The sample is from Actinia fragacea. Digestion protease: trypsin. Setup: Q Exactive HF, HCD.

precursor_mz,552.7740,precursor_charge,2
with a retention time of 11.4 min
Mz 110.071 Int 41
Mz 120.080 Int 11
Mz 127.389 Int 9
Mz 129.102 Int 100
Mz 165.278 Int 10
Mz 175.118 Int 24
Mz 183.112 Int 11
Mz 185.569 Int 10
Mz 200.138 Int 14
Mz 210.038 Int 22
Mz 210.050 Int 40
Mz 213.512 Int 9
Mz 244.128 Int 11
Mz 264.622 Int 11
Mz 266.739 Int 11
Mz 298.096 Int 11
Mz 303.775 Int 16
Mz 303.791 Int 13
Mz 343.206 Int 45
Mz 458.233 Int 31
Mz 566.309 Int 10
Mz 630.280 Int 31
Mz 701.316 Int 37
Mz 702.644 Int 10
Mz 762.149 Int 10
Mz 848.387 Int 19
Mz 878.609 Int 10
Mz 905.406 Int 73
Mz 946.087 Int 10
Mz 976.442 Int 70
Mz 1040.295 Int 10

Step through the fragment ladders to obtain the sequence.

The precursor m/z of 552.7740 at charge 2+ translates to a neutral mass of 1103.533 Da.

y ladder as read from the C-terminus, with water plus a proton (19.018) as the base:
y1 175.118: +156.100 = R
y3 343.206: +168.088 = a mass that would fit A + P
y4 458.233: +115.027 = D
y6 630.280: +172.047 = a mass that would fit D + G
y7 701.316: +71.036 = A
y8 848.387: +147.071 = F
y9 905.406: +57.019 = G
y10 976.442: +71.036 = A
Delta (MH+ - last y): 128.10 = K

Combined: KAGFA[gap 172.047]D[gap 168.088]R. These steps give only the mass of each gap.

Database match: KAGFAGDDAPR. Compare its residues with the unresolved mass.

172.047: GD, 172.048 by calculation
168.088: AP, 168.090 by calculation
Calculated mass 1103.536 Da; observed 1103.533 Da.

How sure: 99%
Ions assigned: 120.080 imm F; 175.118 y1; 183.112 b2-NH3; 200.138 b2; 343.206 y3; 458.233 y4; 630.280 y6; 701.316 y7; 848.387 y8; 905.406 y9; 976.442 y10